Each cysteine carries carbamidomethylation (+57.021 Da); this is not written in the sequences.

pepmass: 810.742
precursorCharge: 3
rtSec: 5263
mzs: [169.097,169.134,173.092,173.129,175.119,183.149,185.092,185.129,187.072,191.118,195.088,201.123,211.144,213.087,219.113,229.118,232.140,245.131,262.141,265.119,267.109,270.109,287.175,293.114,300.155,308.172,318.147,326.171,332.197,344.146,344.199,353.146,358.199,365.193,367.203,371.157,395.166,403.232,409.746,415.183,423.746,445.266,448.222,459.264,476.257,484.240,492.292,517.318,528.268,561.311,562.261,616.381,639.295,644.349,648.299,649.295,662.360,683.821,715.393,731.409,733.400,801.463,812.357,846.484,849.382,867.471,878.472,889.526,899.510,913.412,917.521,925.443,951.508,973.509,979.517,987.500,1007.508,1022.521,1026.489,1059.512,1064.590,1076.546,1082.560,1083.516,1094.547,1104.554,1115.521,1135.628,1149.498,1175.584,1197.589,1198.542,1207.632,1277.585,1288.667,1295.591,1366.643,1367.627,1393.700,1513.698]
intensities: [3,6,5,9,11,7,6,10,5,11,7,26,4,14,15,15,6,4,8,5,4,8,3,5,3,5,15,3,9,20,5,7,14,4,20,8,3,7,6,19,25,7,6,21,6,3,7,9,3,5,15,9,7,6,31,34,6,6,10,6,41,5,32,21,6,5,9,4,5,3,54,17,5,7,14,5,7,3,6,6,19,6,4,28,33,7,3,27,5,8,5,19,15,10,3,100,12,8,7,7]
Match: GHLGPVTALAFAPDGTLYSGGWDK, 99%
Chemical formula: C112H164N28O33 | Theoretical neutral mass: 2429.2016 Da | Share of listed intensity explained: 66% | Protein match: WD domain G-beta repeat protein (MXAN_0752, Q1DEA5) | Position in protein: 192-215 | Residues the ladder does not order: G1-H2, P5-V6, D23-K24
Peaks accounted for: internal-AP at 169.097 | internal-TA at 173.092 | internal-VT-CO at 173.129 | internal-PD-CO at 185.092 | internal-AL at 185.129 | internal-AF-CO at 191.118 | b2 at 195.088 | internal-VT at 201.123 | internal-PD at 213.087 | internal-AF at 219.113 | y2 at 262.141 | internal-PDG at 270.109 | b3 at 308.172 | internal-LAF at 332.197 | b8-H2O++ at 358.199 | b4 at 365.193 | b8++ at 367.203 | internal-PDGT at 371.157 | internal-ALAF at 403.232 | b9++ at 423.746 | y3 at 448.222 | b10++ at 459.264 | internal-PDGTL at 484.240 | b6 at 561.311 | y5 at 562.261 | y12-H2O++ at 639.295 | b7-H2O at 644.349 | y12++ at 648.299 | y6 at 649.295 | b7 at 662.360 | y13++ at 683.821 | b8-H2O at 715.393 | b8 at 733.400 | y7 at 812.357 | b9 at 846.484 | a10 at 889.526 | b10-H2O at 899.510 | b10 at 917.521 | y8 at 925.443 | y9 at 1026.489 | b11 at 1064.590 | y10 at 1083.516 | b12 at 1135.628 | y11 at 1198.542 | y12-H2O at 1277.585 | y12 at 1295.591 | y14 at 1513.698

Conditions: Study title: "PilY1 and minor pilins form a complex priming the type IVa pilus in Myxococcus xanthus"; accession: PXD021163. This one is from Myxococcus xanthus DK 1622. Sample conditions: strain: DK1622 derivative. Cleavage enzyme: trypsin. The data come from Q Exactive.